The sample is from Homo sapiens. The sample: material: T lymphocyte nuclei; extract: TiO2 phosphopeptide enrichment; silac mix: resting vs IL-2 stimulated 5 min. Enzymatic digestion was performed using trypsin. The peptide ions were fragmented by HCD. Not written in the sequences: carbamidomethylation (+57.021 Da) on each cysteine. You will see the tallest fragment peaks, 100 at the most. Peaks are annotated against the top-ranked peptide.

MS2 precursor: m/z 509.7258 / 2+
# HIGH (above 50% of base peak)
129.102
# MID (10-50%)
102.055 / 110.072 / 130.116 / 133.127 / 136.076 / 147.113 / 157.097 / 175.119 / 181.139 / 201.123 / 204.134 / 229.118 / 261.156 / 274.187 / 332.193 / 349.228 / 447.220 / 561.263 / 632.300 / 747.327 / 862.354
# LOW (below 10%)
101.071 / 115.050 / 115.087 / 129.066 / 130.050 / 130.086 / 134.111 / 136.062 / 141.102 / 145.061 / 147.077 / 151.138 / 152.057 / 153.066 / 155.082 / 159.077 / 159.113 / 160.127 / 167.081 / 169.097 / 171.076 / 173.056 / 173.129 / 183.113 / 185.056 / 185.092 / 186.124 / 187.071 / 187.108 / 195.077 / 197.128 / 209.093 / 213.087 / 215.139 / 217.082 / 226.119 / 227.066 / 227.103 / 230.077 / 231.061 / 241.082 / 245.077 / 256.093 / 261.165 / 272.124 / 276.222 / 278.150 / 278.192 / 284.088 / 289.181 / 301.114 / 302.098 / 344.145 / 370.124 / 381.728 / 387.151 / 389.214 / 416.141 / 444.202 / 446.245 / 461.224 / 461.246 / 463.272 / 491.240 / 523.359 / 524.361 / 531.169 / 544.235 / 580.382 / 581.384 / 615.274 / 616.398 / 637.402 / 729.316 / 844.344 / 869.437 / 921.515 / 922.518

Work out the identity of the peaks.
147.11 -> y1 +K, 204.13 -> y2 +G, 261.16 -> y3 +G, 332.19 -> y4 +A, 447.22 -> y5 +D, 561.26 -> y6 +N, 632.30 -> y7 +A, 747.33 -> y8 +D, 862.35 -> y9 +D, 157.10 -> b1 +(+43.01)-L, 272.12 -> b2 +D, 387.15 -> b3 +D, 130.09 -> y1-NH3, 186.12 -> y2-H2O, 187.11 -> y2-NH3, 544.24 -> y6-NH3, 615.27 -> y7-NH3, 729.32 -> y8-H2O, 844.34 -> y9-H2O, 129.10 -> a1, 101.07 -> AG-CO internal, 115.05 -> GG internal, 129.07 -> AG internal, 159.08 -> DA-CO internal, 187.07 -> DA internal, 230.08 -> ND internal, 231.06 -> DD internal, 301.11 -> DAN internal, 302.10 -> DDA internal, 416.14 -> DDAN internal

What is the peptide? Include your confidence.
1) (+43.01)-LDDANDAGGK, 0.99

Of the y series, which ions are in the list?
y1, y2, y3, y4, y5, y6, y7, y8 and y9.

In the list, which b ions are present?
b1, b2 and b3.